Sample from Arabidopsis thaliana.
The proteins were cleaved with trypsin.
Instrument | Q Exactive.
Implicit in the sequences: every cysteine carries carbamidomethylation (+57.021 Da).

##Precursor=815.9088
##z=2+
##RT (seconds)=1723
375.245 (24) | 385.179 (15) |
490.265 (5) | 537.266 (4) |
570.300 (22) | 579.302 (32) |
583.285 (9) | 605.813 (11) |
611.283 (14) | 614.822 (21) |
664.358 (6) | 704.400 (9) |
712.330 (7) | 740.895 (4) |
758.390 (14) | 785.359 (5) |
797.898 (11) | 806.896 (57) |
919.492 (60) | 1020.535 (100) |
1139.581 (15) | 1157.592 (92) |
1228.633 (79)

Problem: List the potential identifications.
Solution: DTSVAHTSQTIDSLR, 99%

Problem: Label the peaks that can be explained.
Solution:
m/z 385.179: b4-H2O
m/z 490.265: y4
m/z 570.300: y10-H2O²⁺
m/z 579.302: y10²⁺
m/z 583.285: a6
m/z 605.813: y11-H2O²⁺
m/z 611.283: b6
m/z 614.822: y11²⁺
m/z 664.358: y12²⁺
m/z 704.400: y6
m/z 712.330: b7
m/z 758.390: y14²⁺
m/z 806.896: p-H2O²⁺
m/z 919.492: y8
m/z 1020.535: y9
m/z 1139.581: y10-H2O
m/z 1157.592: y10
m/z 1228.633: y11